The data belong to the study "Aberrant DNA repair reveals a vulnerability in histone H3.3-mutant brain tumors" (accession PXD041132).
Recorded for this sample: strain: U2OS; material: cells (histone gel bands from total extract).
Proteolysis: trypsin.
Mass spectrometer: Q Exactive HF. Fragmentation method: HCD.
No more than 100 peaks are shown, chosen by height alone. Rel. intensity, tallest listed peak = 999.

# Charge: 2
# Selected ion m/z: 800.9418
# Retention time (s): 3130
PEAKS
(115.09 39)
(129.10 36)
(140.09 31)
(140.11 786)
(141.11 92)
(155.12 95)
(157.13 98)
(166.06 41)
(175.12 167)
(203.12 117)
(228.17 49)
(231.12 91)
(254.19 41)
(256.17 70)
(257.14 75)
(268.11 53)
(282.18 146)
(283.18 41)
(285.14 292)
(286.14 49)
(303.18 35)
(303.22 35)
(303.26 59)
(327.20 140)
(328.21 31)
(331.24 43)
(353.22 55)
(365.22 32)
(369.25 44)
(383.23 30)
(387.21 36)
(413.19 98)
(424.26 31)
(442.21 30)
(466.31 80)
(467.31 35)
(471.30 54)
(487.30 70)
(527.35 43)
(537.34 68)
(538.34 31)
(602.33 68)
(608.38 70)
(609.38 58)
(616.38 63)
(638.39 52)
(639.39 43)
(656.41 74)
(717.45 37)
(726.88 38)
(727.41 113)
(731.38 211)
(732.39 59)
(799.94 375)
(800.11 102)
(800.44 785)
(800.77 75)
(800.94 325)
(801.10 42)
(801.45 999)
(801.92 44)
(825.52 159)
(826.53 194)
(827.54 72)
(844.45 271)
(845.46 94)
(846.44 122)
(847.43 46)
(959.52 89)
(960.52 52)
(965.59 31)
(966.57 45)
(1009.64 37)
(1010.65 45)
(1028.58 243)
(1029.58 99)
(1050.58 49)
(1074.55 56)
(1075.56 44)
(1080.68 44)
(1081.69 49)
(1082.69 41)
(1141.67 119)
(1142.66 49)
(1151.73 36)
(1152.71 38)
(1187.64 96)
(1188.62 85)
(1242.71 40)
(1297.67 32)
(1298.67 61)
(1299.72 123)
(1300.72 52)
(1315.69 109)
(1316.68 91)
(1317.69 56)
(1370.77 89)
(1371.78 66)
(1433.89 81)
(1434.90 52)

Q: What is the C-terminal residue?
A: That is arginine (R).

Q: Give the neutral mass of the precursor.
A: It is 1599.869 Da, since (m/z − 1.00728) × 2 gives that value.

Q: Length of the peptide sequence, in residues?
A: The peptide has 13 residues.

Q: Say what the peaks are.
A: y1 175.12 | a2 203.12 | b2 231.12 | y2 303.18 | b5-H2O 442.21 | y3 487.30 | y4 602.33 | y5 731.38 | precursor^2 800.94 | y6 844.45 | y6 isotope 845.46 | y7 1028.58 | y7 isotope 1029.58 | y8 1141.67 | y8 isotope 1142.66 | y9 1242.71 | y10 1299.72 | y10 isotope 1300.72 | y11 1370.77 | y11 isotope 1371.78

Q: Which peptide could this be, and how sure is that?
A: VMAGTLK[Propionyl]LEDK[Propionyl]QR (90%)

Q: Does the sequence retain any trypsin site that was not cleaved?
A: None.

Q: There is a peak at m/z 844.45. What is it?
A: The peak at m/z 844.45 belongs to y6, i.e. the last 6 residues (LEDKQR), charge 1+.